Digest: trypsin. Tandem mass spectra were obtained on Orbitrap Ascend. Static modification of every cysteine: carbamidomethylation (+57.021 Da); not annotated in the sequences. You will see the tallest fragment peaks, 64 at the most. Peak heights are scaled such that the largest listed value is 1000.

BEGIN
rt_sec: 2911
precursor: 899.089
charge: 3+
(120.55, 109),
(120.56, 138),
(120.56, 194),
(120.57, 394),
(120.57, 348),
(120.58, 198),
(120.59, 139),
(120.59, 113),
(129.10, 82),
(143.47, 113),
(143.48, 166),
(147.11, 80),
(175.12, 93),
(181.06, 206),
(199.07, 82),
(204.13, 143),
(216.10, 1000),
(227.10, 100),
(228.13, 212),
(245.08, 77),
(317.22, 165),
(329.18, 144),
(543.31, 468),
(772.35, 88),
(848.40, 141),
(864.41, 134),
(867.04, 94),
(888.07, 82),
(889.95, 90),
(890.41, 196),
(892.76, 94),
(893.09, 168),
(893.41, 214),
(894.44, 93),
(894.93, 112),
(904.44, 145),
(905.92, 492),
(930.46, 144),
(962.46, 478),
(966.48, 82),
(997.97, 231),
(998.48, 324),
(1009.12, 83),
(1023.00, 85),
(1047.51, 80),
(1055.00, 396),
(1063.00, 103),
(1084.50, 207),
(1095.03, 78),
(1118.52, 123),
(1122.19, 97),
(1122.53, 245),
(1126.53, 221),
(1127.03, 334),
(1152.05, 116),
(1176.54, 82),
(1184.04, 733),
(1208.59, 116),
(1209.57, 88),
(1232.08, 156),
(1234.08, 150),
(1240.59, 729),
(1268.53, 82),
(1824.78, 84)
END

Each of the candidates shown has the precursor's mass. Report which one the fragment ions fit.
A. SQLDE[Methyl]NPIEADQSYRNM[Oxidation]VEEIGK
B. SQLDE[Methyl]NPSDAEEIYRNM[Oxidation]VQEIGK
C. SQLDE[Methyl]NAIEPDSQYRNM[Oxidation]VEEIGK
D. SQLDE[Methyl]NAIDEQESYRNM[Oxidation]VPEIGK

D (SQLDE[Methyl]NAIDEQESYRNM[Oxidation]VPEIGK).

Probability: 0.90
Fragment assignments: 129.10 is y1-H2O, 147.11 is y1, 199.07 is b2-NH3, 204.13 is y2, 216.10 is b2, 227.10 is int(PE), 245.08 is int(DE), 317.22 is y3, 329.18 is b3, 543.31 is y5, 772.35 is b7, 848.40 is y14²⁺, 893.09 is precursor-H2O³⁺, 893.41 is precursor-NH3³⁺, 905.92 is y15²⁺, 930.46 is y16-CH4SO²⁺, 962.46 is y16²⁺, 997.97 is y17²⁺, 998.48 is y17²⁺+i, 1023.00 is y18-CH4SO²⁺, 1055.00 is y18²⁺, 1126.53 is y19²⁺, 1127.03 is y19²⁺+i, 1152.05 is y20-CH4SO²⁺, 1184.04 is y20²⁺, 1208.59 is y21-CH4SO²⁺, 1232.08 is y21-NH3²⁺, 1240.59 is y21²⁺